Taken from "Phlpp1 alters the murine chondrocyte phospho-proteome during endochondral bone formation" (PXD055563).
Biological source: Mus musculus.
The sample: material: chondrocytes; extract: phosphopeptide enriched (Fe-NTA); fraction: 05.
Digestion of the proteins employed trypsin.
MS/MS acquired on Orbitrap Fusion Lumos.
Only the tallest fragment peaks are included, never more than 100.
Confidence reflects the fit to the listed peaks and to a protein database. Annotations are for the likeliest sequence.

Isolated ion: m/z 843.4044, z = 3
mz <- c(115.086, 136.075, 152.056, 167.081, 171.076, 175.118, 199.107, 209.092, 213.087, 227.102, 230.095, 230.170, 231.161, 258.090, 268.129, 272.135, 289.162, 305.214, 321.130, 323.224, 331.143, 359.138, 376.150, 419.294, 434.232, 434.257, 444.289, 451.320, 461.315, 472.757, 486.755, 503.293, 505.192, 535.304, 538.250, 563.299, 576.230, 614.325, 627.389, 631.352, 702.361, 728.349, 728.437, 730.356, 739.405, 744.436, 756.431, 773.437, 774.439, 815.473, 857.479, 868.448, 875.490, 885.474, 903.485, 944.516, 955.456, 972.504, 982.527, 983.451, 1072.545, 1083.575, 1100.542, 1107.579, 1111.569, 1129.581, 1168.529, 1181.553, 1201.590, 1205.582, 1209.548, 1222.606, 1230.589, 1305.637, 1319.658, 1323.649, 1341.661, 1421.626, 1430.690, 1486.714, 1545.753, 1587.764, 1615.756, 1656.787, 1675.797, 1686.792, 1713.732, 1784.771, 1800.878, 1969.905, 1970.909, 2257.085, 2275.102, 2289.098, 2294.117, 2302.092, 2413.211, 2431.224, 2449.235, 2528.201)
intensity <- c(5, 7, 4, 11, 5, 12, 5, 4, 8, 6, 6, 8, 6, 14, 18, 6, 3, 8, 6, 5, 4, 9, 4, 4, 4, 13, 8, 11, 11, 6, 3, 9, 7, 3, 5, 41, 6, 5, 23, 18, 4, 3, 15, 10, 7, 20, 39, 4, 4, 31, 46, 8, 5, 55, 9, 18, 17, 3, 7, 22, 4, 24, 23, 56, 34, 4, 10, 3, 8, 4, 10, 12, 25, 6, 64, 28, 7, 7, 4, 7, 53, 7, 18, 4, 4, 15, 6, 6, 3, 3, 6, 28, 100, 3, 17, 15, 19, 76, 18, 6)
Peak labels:
  136.075 imm(Y)
  175.118 y1
  199.107 internal-EP-CO
  209.092 internal-EP-H2O
  213.087 internal-PD
  227.102 internal-EP
  231.161 b1++
  272.135 y2-NH3
  289.162 y2
  305.214 intact tag
  376.150 internal-PDY
  461.315 b1
  472.757 y8++
  503.293 y4
  505.192 internal-EPDY
  576.230 internal-PDYEA
  614.325 y5-NH3
  627.389 b3-H3PO4
  631.352 y5
  744.436 y6
  756.431 b4-H3PO4
  815.473 y7
  885.474 b5-H3PO4
  944.516 y8
  955.456 a5
  982.527 b6-H3PO4
  983.451 b5
  1107.579 y9
  1111.569 b7-H3PO4
  1181.553 a7
  1205.582 y10-NH3
  1209.548 b7
  1222.606 y10
  1319.658 y11
  1323.649 b9-H3PO4
  1421.626 b9
  1430.690 y12-H2O
  1486.714 b10-H3PO4
  1545.753 y13
  1615.756 b11-H3PO4
  1656.787 y14-H2O
  1686.792 b12-H3PO4
  1713.732 b11
  1784.771 b12
  1969.905 y17-H3PO4
  1970.909 y17-H3PO4 iso1
  2528.201 parent
Candidate: (+304.21)-RPS(+79.97)EEPEPDYEAIQTLNR, 0.99
Share of listed intensity explained: 50%
Source protein: Phosphoprotein associated with glycosphingolipid-enriched microdomains 1 (Pag1, Q3U1F9)
Location: 377-394
Stretches of unproven order: P2-E5, P6-E7, T15-L16